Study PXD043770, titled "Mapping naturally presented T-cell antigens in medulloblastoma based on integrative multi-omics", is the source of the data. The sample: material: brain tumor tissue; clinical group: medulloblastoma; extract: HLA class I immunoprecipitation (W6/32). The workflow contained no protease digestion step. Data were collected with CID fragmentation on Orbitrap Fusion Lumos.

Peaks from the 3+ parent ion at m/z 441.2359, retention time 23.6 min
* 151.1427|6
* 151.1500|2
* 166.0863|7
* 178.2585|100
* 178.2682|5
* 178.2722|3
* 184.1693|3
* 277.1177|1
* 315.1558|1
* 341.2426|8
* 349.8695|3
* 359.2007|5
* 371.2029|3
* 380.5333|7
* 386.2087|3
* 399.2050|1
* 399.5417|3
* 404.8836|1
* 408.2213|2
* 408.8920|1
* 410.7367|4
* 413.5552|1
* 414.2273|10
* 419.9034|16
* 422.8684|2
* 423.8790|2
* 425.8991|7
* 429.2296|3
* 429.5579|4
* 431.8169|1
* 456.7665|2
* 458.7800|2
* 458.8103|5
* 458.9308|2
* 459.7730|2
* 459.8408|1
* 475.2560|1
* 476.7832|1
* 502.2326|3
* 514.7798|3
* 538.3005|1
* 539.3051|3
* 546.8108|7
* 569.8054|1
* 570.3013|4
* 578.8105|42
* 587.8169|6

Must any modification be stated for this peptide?
Yes, as follows: oxidation on M1.

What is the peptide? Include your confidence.
M(+15.99)PKEKRELQF
Confidence: very strong

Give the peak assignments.
166.0863 [y1] | 410.7367 [y6^2] | 475.2560 [y7^2] | 539.3051 [y8^2] | 502.2326 [b4] | 514.7798 [b8^2] | 578.8105 [b9^2] | 277.1177 [y2-17] | 569.8054 [b9-18^2] | 570.3013 [b9-17^2] | 419.9034 [prec-64^3]